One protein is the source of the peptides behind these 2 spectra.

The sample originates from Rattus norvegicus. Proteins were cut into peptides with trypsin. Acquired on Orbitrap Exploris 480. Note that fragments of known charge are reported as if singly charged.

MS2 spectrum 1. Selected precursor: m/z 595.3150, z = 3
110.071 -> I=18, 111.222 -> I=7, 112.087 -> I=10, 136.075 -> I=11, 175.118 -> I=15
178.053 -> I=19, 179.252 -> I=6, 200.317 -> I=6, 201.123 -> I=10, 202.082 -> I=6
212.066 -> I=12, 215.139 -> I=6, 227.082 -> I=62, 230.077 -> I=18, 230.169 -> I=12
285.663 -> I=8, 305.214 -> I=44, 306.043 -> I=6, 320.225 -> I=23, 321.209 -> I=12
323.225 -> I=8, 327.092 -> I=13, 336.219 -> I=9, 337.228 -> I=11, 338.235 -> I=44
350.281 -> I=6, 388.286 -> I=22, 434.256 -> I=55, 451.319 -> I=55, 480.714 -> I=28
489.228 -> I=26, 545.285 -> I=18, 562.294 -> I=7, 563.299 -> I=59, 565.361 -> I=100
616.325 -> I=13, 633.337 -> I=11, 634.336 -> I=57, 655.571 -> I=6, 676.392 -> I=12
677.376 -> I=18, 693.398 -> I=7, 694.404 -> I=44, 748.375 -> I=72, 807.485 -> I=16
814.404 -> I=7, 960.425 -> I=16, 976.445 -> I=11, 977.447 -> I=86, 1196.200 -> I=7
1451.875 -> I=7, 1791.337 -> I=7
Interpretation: (tmtpro)-EEANNDLENK(tmtpro) (prob. 0.99)
Identified fragments:
- 202.082: int. ND-CO
- 230.077: int. ND
- 305.214: whole tag
- 434.256: b1
- 451.319: y1
- 545.285: b2-H2O
- 563.299: b2
- 565.361: y2
- 616.325: b3-H2O
- 634.336: b3
- 676.392: y3-H2O
- 677.376: y3-NH3
- 694.404: y3
- 748.375: b4
- 807.485: y4
- 960.425: b6-NH3
- 977.447: b6

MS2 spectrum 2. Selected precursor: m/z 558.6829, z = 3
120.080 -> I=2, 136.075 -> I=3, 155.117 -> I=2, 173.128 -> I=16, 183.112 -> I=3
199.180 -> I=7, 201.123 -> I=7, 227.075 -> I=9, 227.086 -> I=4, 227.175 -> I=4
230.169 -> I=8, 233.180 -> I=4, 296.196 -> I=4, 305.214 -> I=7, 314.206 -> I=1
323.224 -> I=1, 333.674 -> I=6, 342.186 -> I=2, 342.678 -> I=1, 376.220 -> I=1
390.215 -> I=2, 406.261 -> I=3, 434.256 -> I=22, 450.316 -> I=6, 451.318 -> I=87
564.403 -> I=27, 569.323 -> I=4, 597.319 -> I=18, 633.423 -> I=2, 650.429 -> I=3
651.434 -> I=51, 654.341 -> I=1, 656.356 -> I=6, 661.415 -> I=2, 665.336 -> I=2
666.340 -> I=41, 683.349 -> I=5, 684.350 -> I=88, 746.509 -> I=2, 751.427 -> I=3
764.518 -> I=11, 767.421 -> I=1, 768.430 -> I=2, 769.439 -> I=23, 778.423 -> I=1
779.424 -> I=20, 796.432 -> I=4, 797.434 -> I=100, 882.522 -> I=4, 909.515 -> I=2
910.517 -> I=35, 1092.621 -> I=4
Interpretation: (tmtpro)-EYSLLLSIK(tmtpro) (prob. 0.99)
Identified fragments:
- 136.075: immonium Y
- 173.128: int. SL-CO
- 183.112: int. SL-H2O
- 199.180: int. LL-CO
- 201.123: int. SL
- 227.175: int. LL
- 296.196: int. SLL-H2O
- 305.214: whole tag
- 314.206: int. SLL
- 406.261: a1
- 434.256: b1
- 451.318: y1
- 564.403: y2
- 569.323: a2
- 597.319: b2
- 633.423: y3-H2O
- 651.434: y3
- 656.356: a3
- 666.340: b3-H2O
- 684.350: b3
- 746.509: y4-H2O
- 764.518: y4
- 769.439: a4
- 779.424: b4-H2O
- 797.434: b4
- 882.522: a5
- 910.517: b5
- 1092.621: b7-H2O

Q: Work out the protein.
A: Keratin, type I cytoskeletal 9 (KRT9, P35527, Homo sapiens).

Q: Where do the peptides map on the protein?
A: EEANNDLENK (175-184), EYSLLLSIK (436-444).

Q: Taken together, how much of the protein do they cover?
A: 3%, that is 19 of 623 residues.